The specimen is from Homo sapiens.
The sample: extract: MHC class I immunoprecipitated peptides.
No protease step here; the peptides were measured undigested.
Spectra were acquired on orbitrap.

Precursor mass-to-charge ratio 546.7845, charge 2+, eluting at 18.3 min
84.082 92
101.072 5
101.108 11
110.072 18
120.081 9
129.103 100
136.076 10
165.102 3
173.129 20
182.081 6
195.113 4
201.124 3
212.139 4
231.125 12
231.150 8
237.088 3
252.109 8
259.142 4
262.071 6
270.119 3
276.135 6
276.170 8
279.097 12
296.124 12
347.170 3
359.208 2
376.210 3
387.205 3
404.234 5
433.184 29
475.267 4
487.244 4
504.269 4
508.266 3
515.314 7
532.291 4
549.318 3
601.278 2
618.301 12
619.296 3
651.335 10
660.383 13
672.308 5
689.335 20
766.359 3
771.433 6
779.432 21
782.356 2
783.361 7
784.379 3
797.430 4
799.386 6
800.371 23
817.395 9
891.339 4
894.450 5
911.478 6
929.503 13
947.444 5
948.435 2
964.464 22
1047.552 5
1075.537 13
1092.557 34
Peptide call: KFQAGKHNY [99%]
PTMs: none; Elemental formula: C50H73N15O13; Mass error: +2.9 ppm; Intensity explained: 61%; Bond coverage: 8 of 8; Organism: Homo sapiens; Neutral mass: 1091.554 Da; Order taken from the database: none
Peaks accounted for: 84.082 (immonium K-NH3), 101.072 (immonium Q), 101.108 (a(1)), 110.072 (immonium H), 120.081 (immonium F), 136.076 (immonium Y), 182.081 (y(1)), 252.109 (int HN), 259.142 (b(2)-NH3), 276.135 (int FQ), 276.170 (b(2)), 279.097 (y(2)-NH3), 296.124 (y(2)), 347.170 (int FQA), 387.205 (b(3)-NH3), 404.234 (b(3)), 433.184 (y(3)), 475.267 (b(4)), 532.291 (b(5)), 601.278 (y(5)-NH3), 618.301 (y(5)), 660.383 (b(6)), 672.308 (y(6)-NH3), 689.335 (y(6)), 779.432 (b(7)-H2O), 800.371 (y(7)-NH3), 817.395 (y(7)), 894.450 (b(8)-NH3), 911.478 (b(8)), 947.444 (y(8)-NH3), 964.464 (y(8)), 1092.557 (p)